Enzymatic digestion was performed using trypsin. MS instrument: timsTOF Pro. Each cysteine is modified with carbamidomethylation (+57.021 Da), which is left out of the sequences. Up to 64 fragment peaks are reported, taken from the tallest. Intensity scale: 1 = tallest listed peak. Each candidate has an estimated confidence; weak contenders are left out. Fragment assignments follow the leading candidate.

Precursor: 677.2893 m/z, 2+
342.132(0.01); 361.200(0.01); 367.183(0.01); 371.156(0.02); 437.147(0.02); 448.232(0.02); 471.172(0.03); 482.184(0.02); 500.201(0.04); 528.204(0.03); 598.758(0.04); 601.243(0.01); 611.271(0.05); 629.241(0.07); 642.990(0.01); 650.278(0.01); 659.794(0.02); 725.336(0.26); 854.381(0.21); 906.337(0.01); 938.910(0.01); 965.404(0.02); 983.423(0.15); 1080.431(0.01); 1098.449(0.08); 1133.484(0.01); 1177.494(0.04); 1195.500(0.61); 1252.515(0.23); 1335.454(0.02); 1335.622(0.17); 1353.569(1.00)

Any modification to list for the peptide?
No, none to report.

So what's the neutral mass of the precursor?
Applying (m/z − 1.00728) × 2 yields 1352.564 Da.

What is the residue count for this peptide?
The peptide has 12 residues.

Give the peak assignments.
361.20  y2+
448.23  y3+
725.34  y6+
854.38  y7+
983.42  y8+
1098.45  y9+
1195.50  y10+
1252.52  y11+
371.16  b4+
500.20  b5+
629.24  b6+
906.34  b9+
965.40  y8-H2O+
1080.43  y9-H2O+
1177.49  y10-H2O+
482.18  b5-H2O+
601.24  a6+
1353.57  prec+
342.13  int. PDE
471.17  int. PDEE

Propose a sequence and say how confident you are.
TGPDEEGGYSWR - 0.99

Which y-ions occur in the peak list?
y2, y3, y6, y7, y8, y9, y10 and y11.

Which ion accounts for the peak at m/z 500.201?
The signal at m/z 500.201 is annotated b5+: the first 5 residues (TGPDE), charge 1+.